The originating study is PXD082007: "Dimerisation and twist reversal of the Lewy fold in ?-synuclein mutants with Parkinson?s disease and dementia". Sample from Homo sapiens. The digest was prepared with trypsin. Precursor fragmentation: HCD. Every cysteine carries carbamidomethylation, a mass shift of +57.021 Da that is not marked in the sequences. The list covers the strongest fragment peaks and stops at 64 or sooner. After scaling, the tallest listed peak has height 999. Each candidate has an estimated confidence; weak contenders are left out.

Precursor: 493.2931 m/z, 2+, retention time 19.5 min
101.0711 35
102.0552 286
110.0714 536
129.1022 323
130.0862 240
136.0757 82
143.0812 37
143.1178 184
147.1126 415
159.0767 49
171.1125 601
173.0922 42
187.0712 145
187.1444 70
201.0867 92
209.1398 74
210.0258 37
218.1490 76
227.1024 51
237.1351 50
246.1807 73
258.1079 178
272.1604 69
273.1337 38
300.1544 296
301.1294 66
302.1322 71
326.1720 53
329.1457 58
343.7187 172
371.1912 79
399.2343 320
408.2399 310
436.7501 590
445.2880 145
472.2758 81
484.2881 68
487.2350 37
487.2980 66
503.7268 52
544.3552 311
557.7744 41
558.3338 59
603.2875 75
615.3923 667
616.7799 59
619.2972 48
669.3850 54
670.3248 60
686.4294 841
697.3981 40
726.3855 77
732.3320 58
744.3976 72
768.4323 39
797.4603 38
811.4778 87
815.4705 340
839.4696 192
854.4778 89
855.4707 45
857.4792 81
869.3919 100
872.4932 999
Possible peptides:
1. LGEAAVRAAK (99%)
Mods: none
Theoretical neutral mass: 984.5716 Da
Precursor error: +0.0 ppm
From protein: Methylcrotonoyl-CoA carboxylase subunit alpha, mitochondrial (MCCC1, Q96RQ3)
Organism: Homo sapiens
Residues whose order the peaks leave open: none
Ions assigned: 102.06 immonium E, 129.10 y1-H2O, 130.09 y1-NH3, 143.08 int AA, 143.12 a2, 147.11 y1, 159.08 int GE-CO, 171.11 b2, 173.09 int EA-CO, 187.07 int GE, 201.09 int EA, 218.15 y2, 258.11 int GEA, 272.16 a3, 300.15 b3, 329.15 int GEAA, 343.72 y7++, 371.19 b4, 399.23 y8-H2O++, 408.24 y8++, 436.75 y9++, 445.29 y4, 484.29 parent-H2O++, 544.36 y5, 615.39 y6, 686.43 y7, 697.40 b7, 768.43 b8, 797.46 y8-H2O, 811.48 a9, 815.47 y8, 839.47 b9, 854.48 y9-H2O, 855.47 y9-NH3, 872.49 y9